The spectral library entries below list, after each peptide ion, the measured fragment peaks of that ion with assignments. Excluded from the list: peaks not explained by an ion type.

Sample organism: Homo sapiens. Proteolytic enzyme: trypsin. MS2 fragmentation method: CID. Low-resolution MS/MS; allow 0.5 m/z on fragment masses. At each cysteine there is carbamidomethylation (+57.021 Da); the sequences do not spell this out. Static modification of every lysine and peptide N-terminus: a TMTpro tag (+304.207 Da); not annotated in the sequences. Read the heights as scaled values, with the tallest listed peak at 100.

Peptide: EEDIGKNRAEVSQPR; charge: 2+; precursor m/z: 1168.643
586.33(8) y5; 678.38(15) b3; 679.35(5) b3 isotope; 786.48(4) y7; 830.21(100) y12^2; 848.31(3) b5; 887.72(14) y13^2; 952.20(20) y14^2
1039.56(3) y9-NH3; 1642.04(4) y12-NH3; 1658.99(10) y12; 1659.97(6) y12 isotope; 1750.98(5) b10
Confidence: almost certain